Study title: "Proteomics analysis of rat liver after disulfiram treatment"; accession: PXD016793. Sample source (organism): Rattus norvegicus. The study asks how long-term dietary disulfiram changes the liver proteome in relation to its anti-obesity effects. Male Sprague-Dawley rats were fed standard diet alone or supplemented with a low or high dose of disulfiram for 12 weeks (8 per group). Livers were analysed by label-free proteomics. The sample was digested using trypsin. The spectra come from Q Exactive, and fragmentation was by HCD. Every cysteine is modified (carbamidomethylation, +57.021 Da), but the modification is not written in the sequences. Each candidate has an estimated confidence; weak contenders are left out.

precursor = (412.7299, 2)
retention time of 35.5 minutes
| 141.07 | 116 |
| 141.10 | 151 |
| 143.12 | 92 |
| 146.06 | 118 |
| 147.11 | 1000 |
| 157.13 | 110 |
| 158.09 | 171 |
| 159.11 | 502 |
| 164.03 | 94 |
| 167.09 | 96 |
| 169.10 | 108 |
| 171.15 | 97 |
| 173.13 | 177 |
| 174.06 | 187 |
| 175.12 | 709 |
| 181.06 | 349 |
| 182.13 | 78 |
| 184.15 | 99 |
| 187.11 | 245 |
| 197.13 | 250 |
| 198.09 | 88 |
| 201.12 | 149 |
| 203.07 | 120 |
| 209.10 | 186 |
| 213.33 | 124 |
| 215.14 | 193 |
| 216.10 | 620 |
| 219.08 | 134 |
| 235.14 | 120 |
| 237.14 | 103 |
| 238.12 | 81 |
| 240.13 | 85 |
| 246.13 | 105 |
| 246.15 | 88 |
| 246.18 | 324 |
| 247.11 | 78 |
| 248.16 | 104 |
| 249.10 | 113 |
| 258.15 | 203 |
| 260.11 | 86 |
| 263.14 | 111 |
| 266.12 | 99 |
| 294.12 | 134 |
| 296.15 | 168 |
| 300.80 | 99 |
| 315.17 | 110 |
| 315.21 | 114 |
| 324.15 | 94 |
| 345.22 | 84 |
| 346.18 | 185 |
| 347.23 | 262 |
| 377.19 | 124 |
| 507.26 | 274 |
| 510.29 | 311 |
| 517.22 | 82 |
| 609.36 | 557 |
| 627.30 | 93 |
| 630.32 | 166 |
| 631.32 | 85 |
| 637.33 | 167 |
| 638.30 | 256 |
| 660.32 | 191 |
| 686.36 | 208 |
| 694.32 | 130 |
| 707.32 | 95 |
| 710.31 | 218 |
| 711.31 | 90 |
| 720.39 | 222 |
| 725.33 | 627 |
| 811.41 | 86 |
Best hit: SQVYTVK
Conf.: very strong
Competing matches: none
Formula: C37H61N9O12 | Precursor mass error: +1.5 ppm | Share of listed intensity explained: 26% | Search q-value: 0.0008 | Observed mass: 823.445 Da
Annotated peaks:
| m/z | ion |
|---|---|
| 147.11 | y1 |
| 198.09 | b2-18 |
| 216.10 | b2 |
| 246.18 | y2 |
| 315.17 | b3 |
| 347.23 | y3 |
| 510.29 | y4 |
| 609.36 | y5 |
| 720.39 | y6-17 |